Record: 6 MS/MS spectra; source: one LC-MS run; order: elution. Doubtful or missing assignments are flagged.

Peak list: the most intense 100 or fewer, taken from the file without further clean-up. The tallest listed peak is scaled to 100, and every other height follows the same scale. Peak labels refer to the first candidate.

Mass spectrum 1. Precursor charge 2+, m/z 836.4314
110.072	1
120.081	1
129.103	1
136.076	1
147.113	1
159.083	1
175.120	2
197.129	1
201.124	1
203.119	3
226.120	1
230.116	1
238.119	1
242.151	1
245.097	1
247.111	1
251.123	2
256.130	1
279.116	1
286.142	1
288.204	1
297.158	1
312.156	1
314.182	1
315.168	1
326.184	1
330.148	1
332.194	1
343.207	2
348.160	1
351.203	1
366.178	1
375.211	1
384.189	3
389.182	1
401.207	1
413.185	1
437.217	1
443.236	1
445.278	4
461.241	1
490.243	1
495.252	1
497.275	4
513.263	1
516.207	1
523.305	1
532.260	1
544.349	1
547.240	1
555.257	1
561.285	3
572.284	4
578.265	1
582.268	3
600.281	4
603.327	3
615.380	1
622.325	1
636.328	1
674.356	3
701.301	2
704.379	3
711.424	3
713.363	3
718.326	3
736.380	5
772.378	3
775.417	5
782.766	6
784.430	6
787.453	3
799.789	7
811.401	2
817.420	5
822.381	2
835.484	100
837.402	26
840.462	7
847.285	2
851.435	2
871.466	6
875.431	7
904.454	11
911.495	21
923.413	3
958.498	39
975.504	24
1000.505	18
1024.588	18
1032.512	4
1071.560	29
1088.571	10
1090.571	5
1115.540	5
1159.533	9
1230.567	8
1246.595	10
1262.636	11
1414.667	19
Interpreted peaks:
* 175.120 = y1 +R
* 343.207 = y3 +PA
* 490.243 = y4 +M(ox)
* 561.285 = y5 +A
* 674.356 = y6 +I
* 775.417 = y7 +T
* 904.454 = y8 +E
* 975.504 = y9 +A
* 1088.571 = y10 +L
* 736.380 = y14(2+)
* 297.158 = b4
* 326.184 = y3-17
* 840.462 = y8-64
* 911.495 = y9-64
* 1071.560 = y10-17
* 704.379 = y14-64(2+)
* 437.217 = b6-18
* 226.120 = int. APG
* 238.119 = int. PGT-18
* 256.130 = int. PGT
* 384.189 = int. PGTQ
* 497.275 = int. PGTQL
Best candidate: GAAPGTQLAETIAM(ox)PAR via the M+1 peak
Confidence in the match: very high
Formula: C70H119N21O24S | Organism: Toxoplasma gondii

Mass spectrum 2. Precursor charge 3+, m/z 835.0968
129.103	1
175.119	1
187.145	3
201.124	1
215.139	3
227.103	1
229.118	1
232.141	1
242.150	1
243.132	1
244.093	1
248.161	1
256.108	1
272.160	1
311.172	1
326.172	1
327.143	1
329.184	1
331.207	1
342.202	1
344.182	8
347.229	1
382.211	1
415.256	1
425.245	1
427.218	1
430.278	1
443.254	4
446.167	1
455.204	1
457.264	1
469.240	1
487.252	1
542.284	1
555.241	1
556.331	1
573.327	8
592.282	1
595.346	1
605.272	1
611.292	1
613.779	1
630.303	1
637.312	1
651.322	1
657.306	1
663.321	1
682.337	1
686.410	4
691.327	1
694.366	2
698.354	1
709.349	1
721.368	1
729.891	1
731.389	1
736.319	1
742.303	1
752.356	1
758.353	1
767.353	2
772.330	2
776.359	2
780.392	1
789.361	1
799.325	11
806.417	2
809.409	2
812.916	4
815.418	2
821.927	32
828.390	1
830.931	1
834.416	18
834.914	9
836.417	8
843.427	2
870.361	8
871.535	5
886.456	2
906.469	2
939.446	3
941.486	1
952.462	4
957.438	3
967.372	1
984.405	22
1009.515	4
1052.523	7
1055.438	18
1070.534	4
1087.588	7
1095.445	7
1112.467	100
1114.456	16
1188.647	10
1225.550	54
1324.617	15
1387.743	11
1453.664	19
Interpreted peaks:
* 248.161 = y2 +TK
* 347.229 = y3 +V
* 573.327 = y5 +PE
* 686.410 = y6 +L
* 871.535 = y8 +GK
* 1087.588 = y10 +TD
* 1188.647 = y11 +T
* 1387.743 = y13 +AQ
* 694.366 = y13(2+)
* 729.891 = y14(2+) +A
* 830.931 = y15(2+) +W(ox)
* 952.462 = y17(2+) +NE
* 1052.523 = y19(2+) +SI
* 272.160 = b3 +SAL
* 487.252 = b5 +QS
* 843.427 = b8 +INE
* 129.103 = y1-18
* 721.368 = y14-17(2+)
* 821.927 = y15-18(2+)
* 886.456 = y16-18(2+)
* 382.211 = b4-18
* 469.240 = b5-18
* 1070.534 = b20-17(2+)
* 311.172 = int. LQS-18
* 326.172 = int. PEV
* 329.184 = int. LQS
* 427.218 = int. PEVT
* 446.167 = int. NEW(ox)
Best candidate: SALQSINEW(ox)AAQTTDGKLPEVTK
Confidence in the match: low

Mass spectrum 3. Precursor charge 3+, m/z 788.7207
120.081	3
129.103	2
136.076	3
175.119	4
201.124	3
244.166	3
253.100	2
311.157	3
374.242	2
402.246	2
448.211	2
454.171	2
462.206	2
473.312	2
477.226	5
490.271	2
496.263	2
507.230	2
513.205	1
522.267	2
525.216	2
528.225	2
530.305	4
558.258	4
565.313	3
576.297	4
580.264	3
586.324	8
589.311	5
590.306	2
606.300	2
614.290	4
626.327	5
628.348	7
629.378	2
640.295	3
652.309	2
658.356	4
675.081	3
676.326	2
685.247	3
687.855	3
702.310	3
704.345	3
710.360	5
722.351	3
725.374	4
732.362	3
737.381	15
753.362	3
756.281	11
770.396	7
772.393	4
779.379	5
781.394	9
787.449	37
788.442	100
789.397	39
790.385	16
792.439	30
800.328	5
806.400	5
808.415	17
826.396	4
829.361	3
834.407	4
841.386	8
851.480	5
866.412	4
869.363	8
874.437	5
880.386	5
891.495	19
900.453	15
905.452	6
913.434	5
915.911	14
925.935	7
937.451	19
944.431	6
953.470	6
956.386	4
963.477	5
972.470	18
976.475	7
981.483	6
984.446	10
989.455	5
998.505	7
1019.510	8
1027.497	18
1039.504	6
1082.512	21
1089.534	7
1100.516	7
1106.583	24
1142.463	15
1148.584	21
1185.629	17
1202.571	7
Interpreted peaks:
* 175.119 = y1 +R
* 477.226 = y4 +AAC(cam)
* 590.306 = y5 +L
* 737.381 = y6 +F
* 808.415 = y7 +A
* 937.451 = y8 +E
* 704.345 = y13(2+)
* 925.935 = y17(2+)
* 201.124 = b2 +LS
* 1027.497 = b10
* 614.290 = b12(2+) +LS
* 753.362 = y14-17(2+)
* 120.081 = imm F
Best candidate: LSPTNGRDDALSAQEAFLAAC(cam)R via the M+1 peak
Confidence in the match: high
Other contenders: LSPTN(deam)GRDDALSAQEAFLAAC(cam)R (very low)
Formula: C98H159N31O35S | Organism: Toxoplasma gondii

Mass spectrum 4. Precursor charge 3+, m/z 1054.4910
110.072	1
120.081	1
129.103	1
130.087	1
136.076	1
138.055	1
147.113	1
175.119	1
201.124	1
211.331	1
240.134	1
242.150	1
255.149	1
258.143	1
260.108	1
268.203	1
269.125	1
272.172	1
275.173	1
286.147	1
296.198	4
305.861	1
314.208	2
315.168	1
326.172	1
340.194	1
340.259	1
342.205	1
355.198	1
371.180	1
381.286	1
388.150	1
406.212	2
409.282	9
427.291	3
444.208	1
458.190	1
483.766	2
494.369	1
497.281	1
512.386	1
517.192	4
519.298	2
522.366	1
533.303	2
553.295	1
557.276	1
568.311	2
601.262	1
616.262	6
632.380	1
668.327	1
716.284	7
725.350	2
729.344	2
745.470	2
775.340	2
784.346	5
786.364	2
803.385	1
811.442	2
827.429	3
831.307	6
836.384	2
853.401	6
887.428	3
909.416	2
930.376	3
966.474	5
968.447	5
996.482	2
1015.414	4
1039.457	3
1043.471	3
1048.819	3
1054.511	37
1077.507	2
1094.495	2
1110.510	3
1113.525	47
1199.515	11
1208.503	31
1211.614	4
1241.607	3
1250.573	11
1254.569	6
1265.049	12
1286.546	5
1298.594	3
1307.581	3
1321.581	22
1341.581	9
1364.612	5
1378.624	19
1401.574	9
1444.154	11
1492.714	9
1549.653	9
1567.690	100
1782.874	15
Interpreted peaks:
* 147.113 = y1 +K
* 275.173 = y2 +Q
* 406.212 = y3 +M
* 519.298 = y4 +L
* 632.380 = y5 +L
* 745.470 = y6 +L
* 286.147 = b2 +ER
* 601.262 = b5 +GEE
* 716.284 = b6 +D
* 831.307 = b7 +D
* 930.376 = b8 +V
* 1043.471 = b9 +I
* 1286.546 = b11 +QD
* 1401.574 = b12 +D
* 1208.503 = b20(2+)
* 1265.049 = b21(2+) +L
* 1321.581 = b22(2+) +L
* 129.103 = y1-18
* 130.087 = y1-17
* 258.143 = y2-17
* 269.125 = b2-17
* 1199.515 = b20-18(2+)
* 340.259 = int. LLL
* 342.205 = int. DLL
* 458.190 = int. DDQV
Best candidate: ERGEEDDVIQDDQVEEREEDLLLMQK via the M+1 peak
Confidence in the match: high
Formula: C129H210N36O54S | Organism: Toxoplasma gondii

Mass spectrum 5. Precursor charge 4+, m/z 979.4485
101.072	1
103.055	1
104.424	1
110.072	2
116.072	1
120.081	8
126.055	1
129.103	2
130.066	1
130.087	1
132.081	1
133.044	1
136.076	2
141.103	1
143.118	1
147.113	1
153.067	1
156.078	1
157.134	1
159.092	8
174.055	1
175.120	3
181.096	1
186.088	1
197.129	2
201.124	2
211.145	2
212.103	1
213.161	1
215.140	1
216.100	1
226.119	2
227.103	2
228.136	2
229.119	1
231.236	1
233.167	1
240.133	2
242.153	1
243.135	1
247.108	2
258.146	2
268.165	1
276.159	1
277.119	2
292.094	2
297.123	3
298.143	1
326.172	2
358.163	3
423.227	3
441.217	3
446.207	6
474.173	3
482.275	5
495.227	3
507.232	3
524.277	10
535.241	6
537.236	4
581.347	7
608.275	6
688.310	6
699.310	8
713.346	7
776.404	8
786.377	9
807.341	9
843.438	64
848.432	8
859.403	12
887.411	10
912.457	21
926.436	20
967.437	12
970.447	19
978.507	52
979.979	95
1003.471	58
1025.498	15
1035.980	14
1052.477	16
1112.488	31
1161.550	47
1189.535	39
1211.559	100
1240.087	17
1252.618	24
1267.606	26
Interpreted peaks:
* 147.113 = y1 +K
* 276.159 = y2 +E
* 423.227 = y3 +F
* 524.277 = y4 +T
* 967.437 = y8
* 1211.559 = y10 +PF
* 482.275 = b4
* 581.347 = b5 +V
* 843.438 = b7 +FD
* 1003.471 = b8 +C(cam)
* 1189.535 = b9 +W
* 129.103 = y1-18
* 130.087 = y1-17
* 258.146 = y2-18
* 1161.550 = a9
* 186.088 = int. GQ
* 197.129 = int. VP
* 201.124 = int. EV-28
* 227.103 = int. PE
* 229.119 = int. EV
* 242.153 = int. QI
* 277.119 = int. FE
* 326.172 = int. VPE
* 446.207 = int. PYGQ
* 537.236 = int. YPFE
* 101.072 = imm Q
* 110.072 = imm H
* 120.081 = imm F
* 133.044 = imm C(cam)
* 136.076 = imm Y
* 159.092 = imm W
Best candidate: RVPEVFDC(cam)WFESGSM(ox)PYGQIHYPFENAETFEK via the M+2 peak
Confidence in the match: moderate
Other contenders: RVPEVFDC(cam)WFESGSM(ox)PYGQ(deam)IHYPFENAETFEK via the M+1 peak (very low)

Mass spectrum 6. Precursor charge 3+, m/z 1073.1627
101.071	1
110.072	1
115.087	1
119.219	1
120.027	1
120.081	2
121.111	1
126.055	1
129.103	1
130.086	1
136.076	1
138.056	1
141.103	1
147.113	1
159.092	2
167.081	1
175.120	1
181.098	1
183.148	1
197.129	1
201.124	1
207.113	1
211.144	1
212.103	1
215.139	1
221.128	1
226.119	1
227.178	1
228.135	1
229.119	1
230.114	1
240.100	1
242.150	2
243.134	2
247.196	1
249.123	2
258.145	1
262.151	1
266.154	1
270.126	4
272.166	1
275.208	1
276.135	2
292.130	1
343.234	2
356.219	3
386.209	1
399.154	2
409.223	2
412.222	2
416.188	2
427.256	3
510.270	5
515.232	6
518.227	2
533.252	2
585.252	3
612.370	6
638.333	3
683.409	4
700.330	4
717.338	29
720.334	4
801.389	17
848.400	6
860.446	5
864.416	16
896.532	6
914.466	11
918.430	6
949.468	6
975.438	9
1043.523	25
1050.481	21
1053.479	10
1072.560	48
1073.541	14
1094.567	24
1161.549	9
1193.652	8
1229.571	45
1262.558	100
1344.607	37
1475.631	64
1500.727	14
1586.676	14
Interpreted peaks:
* 147.113 = y1 +K
* 533.252 = y4 +EEQ
* 717.338 = y6 +PS
* 864.416 = y7 +F
* 1050.481 = y9 +GE
* 1262.558 = y11 +PD
* 230.114 = b2 +QT
* 416.188 = b3 +W
* 975.438 = b8
* 129.103 = y1-18
* 130.086 = y1-17
* 258.145 = y2-17
* 386.209 = y3-18
* 700.330 = y6-17
* 1344.607 = y12-17
* 212.103 = b2-18
* 585.252 = b4-17
* 101.071 = a1
* 197.129 = int. VP
* 221.128 = int. FT-28
* 228.135 = int. NI
* 249.123 = int. FT
* 276.135 = int. FQ
* 399.154 = int. PDGE
* 120.081 = imm F
* 159.092 = imm W
Best candidate: QTWWSTANINEFTFQVPDGEFPSEEQK via the M+2 peak
Confidence in the match: high
Formula: C146H203N35O48 | Organism: Toxoplasma gondii

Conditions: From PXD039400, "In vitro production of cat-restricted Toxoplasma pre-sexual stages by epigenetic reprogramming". Species in the dataset: Homo sapiens and Toxoplasma gondii RH. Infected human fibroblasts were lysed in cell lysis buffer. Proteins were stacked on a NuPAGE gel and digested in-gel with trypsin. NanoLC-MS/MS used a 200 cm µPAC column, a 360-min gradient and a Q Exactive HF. Experimental condition: strain: RH AP2XII-1 mAID / AP2XI-2 mAID; material: infected human foreskin fibroblast cells; genotype: AP2XII-1 and AP2XI-2 conditional double knockdown (auxin-inducible degron); treatment: indole-3-acetic acid (AP2 depletion); time: 48 h; medium: DMEM with 10% fetal bovine serum. The peptides result from digestion with trypsin. The experiment used Q Exactive HF as its mass spectrometer.